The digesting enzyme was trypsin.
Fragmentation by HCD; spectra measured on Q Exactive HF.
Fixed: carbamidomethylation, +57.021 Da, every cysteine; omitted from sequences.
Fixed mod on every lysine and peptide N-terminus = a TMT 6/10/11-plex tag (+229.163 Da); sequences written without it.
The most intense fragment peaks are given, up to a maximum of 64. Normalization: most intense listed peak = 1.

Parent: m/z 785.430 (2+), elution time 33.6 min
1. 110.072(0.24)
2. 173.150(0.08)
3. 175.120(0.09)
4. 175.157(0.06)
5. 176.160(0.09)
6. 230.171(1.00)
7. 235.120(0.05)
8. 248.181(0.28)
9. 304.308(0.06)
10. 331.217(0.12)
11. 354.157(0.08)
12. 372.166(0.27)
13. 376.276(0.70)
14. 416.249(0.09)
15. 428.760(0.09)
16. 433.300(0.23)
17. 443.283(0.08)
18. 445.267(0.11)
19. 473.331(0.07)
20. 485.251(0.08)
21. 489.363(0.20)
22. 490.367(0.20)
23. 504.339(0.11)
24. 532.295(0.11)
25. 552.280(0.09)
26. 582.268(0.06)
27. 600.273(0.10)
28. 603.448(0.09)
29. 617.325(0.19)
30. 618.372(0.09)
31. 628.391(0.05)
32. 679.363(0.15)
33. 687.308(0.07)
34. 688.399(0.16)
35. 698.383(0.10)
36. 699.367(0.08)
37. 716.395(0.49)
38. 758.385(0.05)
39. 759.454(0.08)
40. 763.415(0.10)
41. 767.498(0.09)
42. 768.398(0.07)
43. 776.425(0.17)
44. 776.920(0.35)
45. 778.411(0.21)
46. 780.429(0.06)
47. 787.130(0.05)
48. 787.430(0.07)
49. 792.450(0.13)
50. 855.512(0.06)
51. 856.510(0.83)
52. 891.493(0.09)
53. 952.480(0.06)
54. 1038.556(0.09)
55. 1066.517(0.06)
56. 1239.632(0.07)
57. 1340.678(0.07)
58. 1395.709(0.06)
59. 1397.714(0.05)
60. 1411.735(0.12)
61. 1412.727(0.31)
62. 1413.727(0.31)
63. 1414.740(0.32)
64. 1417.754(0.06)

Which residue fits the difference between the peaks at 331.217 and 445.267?
gap=114.050; residue=asparagine (N); residue mass=114.043

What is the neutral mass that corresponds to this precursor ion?
Taking the proton mass 1.00728 off the m/z and then multiplying by 2 gives 1568.845 Da.

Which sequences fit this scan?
{"TNSFLCNAGK": 0.99}

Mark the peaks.
230.17 whole tag
331.22 b1
376.28 y1
433.30 y2
445.27 b2
504.34 y3
532.30 b3
618.37 y4
679.36 b4
776.43 precursor-H2O(2+)
776.92 precursor-NH3(2+)
778.41 y5
792.45 b5
891.49 y6
952.48 b6
1038.56 y7
1066.52 b7
1239.63 y9